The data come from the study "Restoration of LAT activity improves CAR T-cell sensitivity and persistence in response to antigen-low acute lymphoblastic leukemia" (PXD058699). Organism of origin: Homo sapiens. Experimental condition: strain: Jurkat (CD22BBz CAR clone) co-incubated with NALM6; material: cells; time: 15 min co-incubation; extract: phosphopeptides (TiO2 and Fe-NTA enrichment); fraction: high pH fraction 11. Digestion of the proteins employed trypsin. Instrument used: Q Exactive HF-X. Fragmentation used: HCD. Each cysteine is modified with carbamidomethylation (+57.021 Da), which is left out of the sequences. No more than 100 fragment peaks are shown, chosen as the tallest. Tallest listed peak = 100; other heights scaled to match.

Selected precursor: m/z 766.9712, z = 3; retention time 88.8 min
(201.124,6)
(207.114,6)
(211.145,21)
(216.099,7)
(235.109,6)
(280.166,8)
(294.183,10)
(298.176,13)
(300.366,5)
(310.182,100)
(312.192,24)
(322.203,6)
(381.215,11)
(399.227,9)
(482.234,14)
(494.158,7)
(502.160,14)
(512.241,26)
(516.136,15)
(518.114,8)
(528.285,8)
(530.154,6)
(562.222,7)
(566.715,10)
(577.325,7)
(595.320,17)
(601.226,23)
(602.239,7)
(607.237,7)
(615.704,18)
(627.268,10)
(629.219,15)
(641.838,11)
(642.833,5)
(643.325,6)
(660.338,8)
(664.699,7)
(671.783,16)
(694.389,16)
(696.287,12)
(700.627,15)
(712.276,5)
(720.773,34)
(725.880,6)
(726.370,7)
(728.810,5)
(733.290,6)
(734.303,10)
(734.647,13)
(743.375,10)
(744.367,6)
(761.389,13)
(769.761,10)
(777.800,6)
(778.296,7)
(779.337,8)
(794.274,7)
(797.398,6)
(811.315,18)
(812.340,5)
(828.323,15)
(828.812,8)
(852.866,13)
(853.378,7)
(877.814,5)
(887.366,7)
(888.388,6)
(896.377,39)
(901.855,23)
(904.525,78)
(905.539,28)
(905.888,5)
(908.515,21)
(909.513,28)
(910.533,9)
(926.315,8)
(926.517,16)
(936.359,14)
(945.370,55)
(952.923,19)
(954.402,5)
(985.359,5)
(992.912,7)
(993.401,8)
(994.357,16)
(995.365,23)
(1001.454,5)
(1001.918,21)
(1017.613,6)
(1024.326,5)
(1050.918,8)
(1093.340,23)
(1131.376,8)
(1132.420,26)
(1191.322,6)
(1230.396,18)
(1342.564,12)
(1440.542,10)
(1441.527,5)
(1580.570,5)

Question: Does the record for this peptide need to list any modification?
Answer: Yes, the peptide carries phosphorylation on S11, phosphorylation on S14 and a heavy SILAC label on R19.

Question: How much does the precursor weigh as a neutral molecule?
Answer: 2297.892 Da = 3 × (m/z − 1.00728).

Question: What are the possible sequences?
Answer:
  TPLSFTNPLHS(+79.97)DDS(+79.97)DSDER(+6.02)	confident

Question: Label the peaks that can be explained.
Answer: 201.124 (int LS) | 207.114 (int SF-28) | 211.145 (int PL) | 216.099 (int TN) | 235.109 (int SF) | 280.166 (int PLS-18) | 294.183 (b3-18) | 298.176 (int PLS) | 310.182 (y2) | 312.192 (b3) | 381.215 (b4-18) | 399.227 (b4) | 512.241 (y4) | 528.285 (b5-18) | 615.704 (y10-98^2) | 627.268 (y5) | 660.338 (int PLSFTN) | 664.699 (y10^2) | 696.287 (y6-98) | 720.773 (y12-98^2) | 733.290 (y18^3) | 734.303 (precursor-98^3) | 743.375 (b7-18) | 744.367 (b7-17) | 761.389 (b7) | 769.761 (y12^2) | 777.800 (y13-98^2) | 778.296 (y13-98^2 13C) | 794.274 (y6) | 811.315 (y7-98) | 828.323 (y14-98^2) | 901.855 (y15-98^2) | 945.370 (y16-98^2) | 985.359 (y16-18^2) | 994.357 (y16^2) | 995.365 (b17^2) | 1001.918 (y17-98^2) | 1024.326 (y8) | 1050.918 (y17^2) | 1093.340 (y9-98) | 1191.322 (y9) | 1230.396 (y10-98) | 1440.542 (y12-98)